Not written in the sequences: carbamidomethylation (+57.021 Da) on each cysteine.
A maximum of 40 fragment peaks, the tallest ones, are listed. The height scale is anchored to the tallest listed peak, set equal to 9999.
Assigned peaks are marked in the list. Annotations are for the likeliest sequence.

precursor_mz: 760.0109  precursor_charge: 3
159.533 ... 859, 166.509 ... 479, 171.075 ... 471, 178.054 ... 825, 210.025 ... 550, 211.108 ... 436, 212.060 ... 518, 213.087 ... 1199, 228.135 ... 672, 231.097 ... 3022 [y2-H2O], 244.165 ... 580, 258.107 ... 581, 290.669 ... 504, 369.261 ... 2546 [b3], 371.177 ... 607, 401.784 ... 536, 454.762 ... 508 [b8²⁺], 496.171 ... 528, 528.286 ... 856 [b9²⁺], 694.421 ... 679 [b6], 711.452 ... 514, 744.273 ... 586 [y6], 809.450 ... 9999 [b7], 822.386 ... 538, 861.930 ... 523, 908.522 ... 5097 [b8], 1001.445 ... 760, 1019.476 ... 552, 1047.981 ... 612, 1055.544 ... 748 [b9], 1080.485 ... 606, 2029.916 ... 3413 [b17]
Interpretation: LVRPEVDVM[Oxidation]CTAFHDNEET
Certainty: strong, 90%
Modified residues: oxidation on M9
Calculated monoisotopic mass: 2277.0042 Da
Precursor mass error: +2.9 ppm
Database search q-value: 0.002
Taxon: Homo sapiens
Stretches of unproven order: L1-R3, P4-V6, C10-F13, H14-E17, E18-T19

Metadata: Sample source (organism): Homo sapiens. The sample: material: cerebrospinal fluid. The proteins had been digested by trypsin. Measurements were performed with Q Exactive as the instrument. Fragment m/z values are singly charged equivalents where a charge could be assigned, and as recorded otherwise.